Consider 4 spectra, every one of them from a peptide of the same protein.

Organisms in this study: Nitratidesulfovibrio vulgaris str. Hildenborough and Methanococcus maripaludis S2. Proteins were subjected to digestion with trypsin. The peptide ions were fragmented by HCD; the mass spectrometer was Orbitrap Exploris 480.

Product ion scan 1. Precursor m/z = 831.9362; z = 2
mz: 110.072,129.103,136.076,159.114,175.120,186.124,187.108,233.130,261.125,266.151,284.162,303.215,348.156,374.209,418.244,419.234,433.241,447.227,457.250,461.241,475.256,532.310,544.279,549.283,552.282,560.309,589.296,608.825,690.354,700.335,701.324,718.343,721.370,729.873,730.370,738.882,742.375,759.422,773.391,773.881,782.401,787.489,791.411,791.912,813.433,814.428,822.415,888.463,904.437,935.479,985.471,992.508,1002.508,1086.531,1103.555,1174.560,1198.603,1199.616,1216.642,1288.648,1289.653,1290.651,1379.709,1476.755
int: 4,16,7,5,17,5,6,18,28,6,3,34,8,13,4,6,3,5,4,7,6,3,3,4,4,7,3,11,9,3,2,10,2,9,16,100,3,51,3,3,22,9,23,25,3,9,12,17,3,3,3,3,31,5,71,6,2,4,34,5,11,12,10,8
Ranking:
* VSPYLTNEPLMDKR - confident, 99%
Peak identities: 136.076 imm Y | 159.114 a2 | 175.120 y1 | 187.108 b2 | 233.130 internal PY-CO | 261.125 internal PY | 266.151 b3-H2O | 284.162 b3 | 303.215 y2 | 348.156 internal SPY | 374.209 internal PYL | 418.244 y3 | 447.227 b4 | 461.241 internal SPYL | 475.256 internal PYLT | 549.283 y4 | 552.282 y9 2+ | 560.309 b5 | 589.296 internal PYLTN | 608.825 y10 2+ | 690.354 y11 2+ | 718.343 internal PYLTNE | 729.873 y12-H2O 2+ | 730.370 y12-NH3 2+ | 738.882 y12 2+ | 759.422 y6 | 773.391 y13-H2O 2+ | 773.881 y13-NH3 2+ | 782.401 y13 2+ | 888.463 y7 | 904.437 b8 | 985.471 y8-NH3 | 1002.508 y8 | 1086.531 y9-NH3 | 1103.555 y9 | 1199.616 y10-NH3 | 1216.642 y10 | 1379.709 y11 | 1476.755 y12

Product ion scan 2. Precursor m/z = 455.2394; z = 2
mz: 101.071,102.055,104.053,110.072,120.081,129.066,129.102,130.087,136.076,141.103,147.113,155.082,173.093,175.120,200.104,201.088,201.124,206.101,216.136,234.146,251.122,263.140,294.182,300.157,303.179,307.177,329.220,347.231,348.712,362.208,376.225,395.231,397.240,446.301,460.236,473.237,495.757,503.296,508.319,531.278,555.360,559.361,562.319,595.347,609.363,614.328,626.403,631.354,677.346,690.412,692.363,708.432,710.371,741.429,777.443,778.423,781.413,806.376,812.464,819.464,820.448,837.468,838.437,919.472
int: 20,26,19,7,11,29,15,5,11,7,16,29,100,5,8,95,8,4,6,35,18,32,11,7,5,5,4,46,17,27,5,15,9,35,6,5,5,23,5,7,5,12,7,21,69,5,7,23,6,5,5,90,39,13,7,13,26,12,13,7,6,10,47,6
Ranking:
* AGADSLTFK - confident, 99%
Peak identities: 101.071 a2 | 120.081 imm F | 129.066 b2 | 129.102 y1-H2O | 130.087 y1-NH3 | 147.113 y1 | 200.104 b3 | 294.182 y2 | 362.208 internal LTF | 395.231 y3 | 508.319 y4 | 595.347 y5 | 692.363 y6-H2O | 710.371 y6 | 781.413 y7 | 838.437 y8
Likely also present: AEVYVLSK (2+), giving 201.088 b2 | 234.146 y2 | 300.157 b3 | 347.231 y3 | 446.301 y4 | 609.363 y5 | 708.432 y6

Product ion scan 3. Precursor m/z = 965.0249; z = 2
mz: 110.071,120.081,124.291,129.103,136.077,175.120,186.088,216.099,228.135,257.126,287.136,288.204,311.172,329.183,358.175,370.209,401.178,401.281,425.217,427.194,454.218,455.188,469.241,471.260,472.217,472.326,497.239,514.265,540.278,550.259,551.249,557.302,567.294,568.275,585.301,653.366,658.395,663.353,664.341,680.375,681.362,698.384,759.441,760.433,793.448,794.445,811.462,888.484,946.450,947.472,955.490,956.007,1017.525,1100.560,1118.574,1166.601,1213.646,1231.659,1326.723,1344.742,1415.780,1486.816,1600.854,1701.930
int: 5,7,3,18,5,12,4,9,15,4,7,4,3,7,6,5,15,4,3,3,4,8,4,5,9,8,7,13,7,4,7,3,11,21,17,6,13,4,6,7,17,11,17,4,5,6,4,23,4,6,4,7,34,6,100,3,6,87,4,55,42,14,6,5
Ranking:
* INTNAALLTEETGEALIR - confident, 99%
Peak identities: 175.120 y1 | 186.088 internal NA | 216.099 internal NT | 228.135 b2 | 257.126 internal NAA | 287.136 internal TNA | 288.204 y2 | 311.172 b3-H2O | 329.183 b3 | 358.175 internal TNAA | 370.209 internal NAAL | 401.178 internal NTNA | 425.217 b4-H2O | 472.326 y4 | 497.239 b5-NH3 | 514.265 b5 | 557.302 a6 | 567.294 b6-H2O | 568.275 b6-NH3 | 585.301 b6 | 658.395 y6 | 680.375 b7-H2O | 681.362 b7-NH3 | 698.384 b7 | 759.441 y7 | 794.445 b8-NH3 | 888.484 y8 | 956.007 precursor-H2O 2+ | 1017.525 y9 | 1100.560 y10-H2O | 1118.574 y10 | 1213.646 y11-H2O | 1231.659 y11 | 1326.723 y12-H2O | 1344.742 y12 | 1415.780 y13 | 1486.816 y14 | 1600.854 y15

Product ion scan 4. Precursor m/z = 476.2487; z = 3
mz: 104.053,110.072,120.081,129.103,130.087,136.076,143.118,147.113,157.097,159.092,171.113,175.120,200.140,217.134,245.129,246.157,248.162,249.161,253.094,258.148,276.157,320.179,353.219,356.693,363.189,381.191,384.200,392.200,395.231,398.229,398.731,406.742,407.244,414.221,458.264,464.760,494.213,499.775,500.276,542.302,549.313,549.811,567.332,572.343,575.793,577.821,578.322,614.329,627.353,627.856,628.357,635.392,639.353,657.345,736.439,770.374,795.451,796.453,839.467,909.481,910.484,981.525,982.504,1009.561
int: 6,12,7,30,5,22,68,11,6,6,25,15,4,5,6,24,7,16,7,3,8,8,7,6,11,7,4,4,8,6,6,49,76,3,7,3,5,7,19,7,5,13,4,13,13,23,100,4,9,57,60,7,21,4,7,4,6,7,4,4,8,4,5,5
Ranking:
* YIHDKMPFFTK - confident, 99%
Peak identities: 104.053 imm M | 110.072 imm H | 120.081 imm F | 129.103 y1-H2O | 130.087 y1-NH3 | 136.076 imm Y | 147.113 y1 | 248.162 y2 | 249.161 a2 | 320.179 y5 2+ | 384.200 y9 3+ | 395.231 y3 | 542.302 y4 | 575.793 y9 2+ | 639.353 y5 | 657.345 b5 | 770.374 b6-H2O

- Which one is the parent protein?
  Radical SAM domain protein (DVU_0182, Q72FN1, Nitratidesulfovibrio vulgaris).

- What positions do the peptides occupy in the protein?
  VSPYLTNEPLMDKR (84-97), YIHDKMPFFTK (104-114), INTNAALLTEETGEALIR (117-134), AGADSLTFK (221-229).

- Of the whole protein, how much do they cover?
  The peptides cover 52 of the 307 residues, i.e. 17%.